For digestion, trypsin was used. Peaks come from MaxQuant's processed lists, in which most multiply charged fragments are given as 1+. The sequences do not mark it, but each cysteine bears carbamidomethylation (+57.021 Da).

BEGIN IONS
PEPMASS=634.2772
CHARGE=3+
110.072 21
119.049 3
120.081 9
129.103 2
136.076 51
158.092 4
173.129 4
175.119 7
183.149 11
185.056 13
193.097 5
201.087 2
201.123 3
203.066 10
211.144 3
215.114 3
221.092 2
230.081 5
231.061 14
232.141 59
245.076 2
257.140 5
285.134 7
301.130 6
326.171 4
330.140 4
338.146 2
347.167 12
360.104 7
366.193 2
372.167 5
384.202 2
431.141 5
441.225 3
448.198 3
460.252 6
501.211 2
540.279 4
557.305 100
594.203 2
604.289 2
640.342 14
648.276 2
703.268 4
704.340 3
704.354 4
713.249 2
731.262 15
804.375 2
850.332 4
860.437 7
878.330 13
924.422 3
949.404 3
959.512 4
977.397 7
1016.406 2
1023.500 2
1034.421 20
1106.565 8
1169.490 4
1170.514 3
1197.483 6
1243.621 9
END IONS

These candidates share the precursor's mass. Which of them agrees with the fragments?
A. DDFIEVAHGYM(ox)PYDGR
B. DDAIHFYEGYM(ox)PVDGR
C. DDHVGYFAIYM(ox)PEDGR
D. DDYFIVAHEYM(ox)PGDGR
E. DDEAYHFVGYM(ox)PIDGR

It's E: DDEAYHFVGYM(ox)PIDGR.

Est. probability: 99%
Peak labels:
* 110.07 = imm. H
* 120.08 = imm. F
* 136.08 = imm. Y
* 158.09 = y1-NH3
* 175.12 = y1
* 183.15 = internal-PI-CO
* 193.10 = internal-GY-CO
* 201.09 = internal-EA
* 203.07 = a2
* 211.14 = internal-PI
* 215.11 = y2-NH3
* 221.09 = internal-GY
* 231.06 = b2
* 232.14 = y2
* 245.08 = internal-DE
* 257.14 = internal-HF-CO
* 285.13 = internal-HF
* 301.13 = internal-YH
* 326.17 = internal-PID
* 330.14 = y3-NH3
* 347.17 = y3
* 360.10 = b3
* 372.17 = internal-AYH
* 384.20 = internal-HFV
* 431.14 = b4
* 441.23 = internal-HFVG
* 448.20 = internal-YHF
* 460.25 = y4
* 501.21 = internal-EAYH
* 540.28 = y5-NH3
* 557.31 = y5
* 594.20 = b5
* 640.34 = y6-CH4SO
* 703.27 = a6
* 704.34 = y6
* 713.25 = b6-H2O
* 731.26 = b6
* 850.33 = a7
* 878.33 = b7
* 924.42 = y8
* 949.40 = a8
* 977.40 = b8
* 1016.41 = b9-H2O
* 1023.50 = y9
* 1034.42 = b9
* 1106.57 = y10-CH4SO
* 1169.49 = a10
* 1197.48 = b10
* 1243.62 = y11-CH4SO